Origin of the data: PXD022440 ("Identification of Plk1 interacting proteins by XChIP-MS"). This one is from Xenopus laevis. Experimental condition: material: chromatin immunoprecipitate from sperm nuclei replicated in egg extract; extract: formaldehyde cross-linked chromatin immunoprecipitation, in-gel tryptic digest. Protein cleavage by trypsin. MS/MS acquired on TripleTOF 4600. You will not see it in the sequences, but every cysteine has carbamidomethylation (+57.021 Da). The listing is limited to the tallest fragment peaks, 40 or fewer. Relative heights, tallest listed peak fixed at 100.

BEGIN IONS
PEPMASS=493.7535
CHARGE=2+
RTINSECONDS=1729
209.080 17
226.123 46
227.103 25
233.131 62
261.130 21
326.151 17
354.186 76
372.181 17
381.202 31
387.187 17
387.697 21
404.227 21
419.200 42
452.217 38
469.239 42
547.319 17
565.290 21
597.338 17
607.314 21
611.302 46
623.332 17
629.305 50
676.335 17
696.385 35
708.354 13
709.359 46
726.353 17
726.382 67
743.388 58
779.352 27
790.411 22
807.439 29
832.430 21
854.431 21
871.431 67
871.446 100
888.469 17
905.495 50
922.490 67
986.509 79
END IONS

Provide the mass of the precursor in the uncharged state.
985.492 Da, where the mass equals 2 times (m/z − 1.00728).

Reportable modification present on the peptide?
Yes, this peptide has oxidation on M1.

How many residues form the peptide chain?
It has 8 residues.

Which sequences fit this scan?
M(ox)LEKPQQP
Est. probability: 99%
Alternatives: nothing close

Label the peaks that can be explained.
y3 at 372.181, y4 at 469.239, y5 at 597.338, y6 at 726.382, b2 at 261.130, b6 at 743.388, b7 at 871.431, y2-NH3 at 227.103, y4-NH3 at 452.217, y6-H2O at 708.354, y6-NH3 at 709.359, b6-NH3 at 726.353, b7-CH4SO at 807.439, a2 at 233.131